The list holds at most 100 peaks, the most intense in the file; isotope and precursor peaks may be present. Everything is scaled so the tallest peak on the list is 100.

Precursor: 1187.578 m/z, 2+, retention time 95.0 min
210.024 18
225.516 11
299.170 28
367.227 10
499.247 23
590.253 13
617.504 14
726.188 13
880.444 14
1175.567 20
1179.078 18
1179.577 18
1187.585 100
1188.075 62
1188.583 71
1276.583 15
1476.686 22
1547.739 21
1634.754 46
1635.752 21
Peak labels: 299.170 (b3), 499.247 (b5), 880.444 (y10), 1175.567 (y13), 1179.078 (p-NH3++), 1179.577 (p-NH3++ isotope), 1276.583 (y14), 1476.686 (y16), 1547.739 (y17), 1634.754 (y18), 1635.752 (y18 isotope)
Suggested sequence: NAIEALQSAEATSHAASSATSGTAK [90%]
PTMs: none; Chemical formula: C96H160N30O40; Monoisotopic mass: 2373.1408 Da; Matched intensity: 44%; Backbone bonds with an ion: 8 of 24; Source protein: Mitochondrial SSU ribosomal protein (ECC02_002768, A0A7J6YC73); Neutral mass: 2373.141 Da; Order not shown by the fragments: N1-I3, E4-A5, L6-Q7, E10-A11, S13-A15, A16-K25

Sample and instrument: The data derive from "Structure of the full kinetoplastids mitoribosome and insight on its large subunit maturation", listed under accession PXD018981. Organisms in this study: Leishmania tarentolae and Trypanosoma cruzi cruzi. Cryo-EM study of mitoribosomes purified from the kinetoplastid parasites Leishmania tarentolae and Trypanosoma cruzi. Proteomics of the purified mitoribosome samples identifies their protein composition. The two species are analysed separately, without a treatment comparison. Peptides were generated by digestion with trypsin. Acquisition instrument: Q Exactive.